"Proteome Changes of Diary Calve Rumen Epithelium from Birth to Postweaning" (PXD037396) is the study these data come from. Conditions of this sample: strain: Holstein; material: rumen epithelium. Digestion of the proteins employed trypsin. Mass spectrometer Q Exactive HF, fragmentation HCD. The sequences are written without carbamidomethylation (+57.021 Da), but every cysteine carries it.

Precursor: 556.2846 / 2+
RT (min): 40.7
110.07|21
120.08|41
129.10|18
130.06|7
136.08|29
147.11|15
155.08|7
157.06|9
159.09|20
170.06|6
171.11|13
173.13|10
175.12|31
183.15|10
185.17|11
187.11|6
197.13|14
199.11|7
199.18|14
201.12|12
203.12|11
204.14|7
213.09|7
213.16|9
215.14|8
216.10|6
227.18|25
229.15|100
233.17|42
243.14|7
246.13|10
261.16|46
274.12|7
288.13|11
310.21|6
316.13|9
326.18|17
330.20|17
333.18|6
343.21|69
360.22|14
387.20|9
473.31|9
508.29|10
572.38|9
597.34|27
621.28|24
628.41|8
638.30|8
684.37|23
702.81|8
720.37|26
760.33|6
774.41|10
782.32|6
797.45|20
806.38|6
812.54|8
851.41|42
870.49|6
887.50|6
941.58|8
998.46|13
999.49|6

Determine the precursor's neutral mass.
1110.555 Da, found by subtracting 1.00728 from the m/z and multiplying the difference by 2.

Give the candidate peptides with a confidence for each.
IFMVYDPAR
Chance of being right: 0.98

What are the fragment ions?
| m/z | ion |
|---|---|
| 120.08 | Imm-F |
| 136.08 | Imm-Y |
| 175.12 | y1 |
| 233.17 | a2 |
| 261.16 | b2 |
| 326.18 | y3-NH3 |
| 343.21 | y3 |
| 720.37 | y6 |
| 851.41 | y7 |
| 998.46 | y8 |

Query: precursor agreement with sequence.
The expected m/z is 556.2839, making the error +1.3 ppm.

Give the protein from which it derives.
protein-arginine deiminase (PADI1, A0AAA9S4I8), residues 93 to 101.

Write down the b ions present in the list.
b2.